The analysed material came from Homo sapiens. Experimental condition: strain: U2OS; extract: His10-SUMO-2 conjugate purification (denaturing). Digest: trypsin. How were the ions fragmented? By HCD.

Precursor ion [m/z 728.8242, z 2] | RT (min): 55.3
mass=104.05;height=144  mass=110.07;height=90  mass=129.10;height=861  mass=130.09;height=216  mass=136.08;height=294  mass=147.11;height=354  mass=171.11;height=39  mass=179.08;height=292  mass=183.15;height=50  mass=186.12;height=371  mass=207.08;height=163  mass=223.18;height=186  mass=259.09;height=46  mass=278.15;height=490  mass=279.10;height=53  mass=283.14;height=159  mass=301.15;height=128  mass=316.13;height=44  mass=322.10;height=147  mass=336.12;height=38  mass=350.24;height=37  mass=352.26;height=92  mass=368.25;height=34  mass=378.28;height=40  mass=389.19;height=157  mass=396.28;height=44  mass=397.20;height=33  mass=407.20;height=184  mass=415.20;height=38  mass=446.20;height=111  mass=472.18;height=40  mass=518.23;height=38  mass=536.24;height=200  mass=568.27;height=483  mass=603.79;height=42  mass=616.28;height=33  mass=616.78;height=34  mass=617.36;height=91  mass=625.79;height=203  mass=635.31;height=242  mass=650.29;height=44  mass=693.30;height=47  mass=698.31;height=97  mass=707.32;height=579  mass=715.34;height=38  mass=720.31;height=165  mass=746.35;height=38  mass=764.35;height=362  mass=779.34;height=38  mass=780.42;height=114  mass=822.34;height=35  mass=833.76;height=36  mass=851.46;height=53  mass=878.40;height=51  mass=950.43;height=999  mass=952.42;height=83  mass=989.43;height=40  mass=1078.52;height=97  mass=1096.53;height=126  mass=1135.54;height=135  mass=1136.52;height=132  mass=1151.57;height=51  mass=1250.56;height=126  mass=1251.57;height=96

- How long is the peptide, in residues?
  It contains 11 residues.

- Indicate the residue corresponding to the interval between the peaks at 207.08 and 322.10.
  Here the gap is 115.02, a match for aspartate (D) with its residue mass of 115.03.

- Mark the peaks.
  950.43 -> y_7, 129.10 -> y_1-18, 278.15 -> y_2, 568.27 -> y_9^2, 186.12 -> internal GK, 764.35 -> y_6, 147.11 -> y_1, 136.08 -> imm. Y, 179.08 -> a_1, 635.31 -> y_5, 130.09 -> y_1-17, 625.79 -> y_10^2, 536.24 -> y_4, 407.20 -> y_3, 720.31 -> precursor-17^2, 207.08 -> b_1, 389.19 -> y_3-18, 322.10 -> b_2, 104.05 -> imm. M, 1135.54 -> y_9, 301.15 -> internal DGK, 1250.56 -> y_10, 1078.52 -> y_8, 693.30 -> b_5, 259.09 -> internal EE, 316.13 -> internal WE, 518.23 -> y_4-18, 415.20 -> internal WEV, 746.35 -> y_6-18, 822.34 -> b_6, 616.78 -> y_10-18^2

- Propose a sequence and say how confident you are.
  [Carbamyl]-YDGKWEVEEMK
Probability: 0.99

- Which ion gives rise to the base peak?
  The ion observed at m/z 950.43 is y_7. It represents the last 7 residues (WEVEEMK), charge 1+.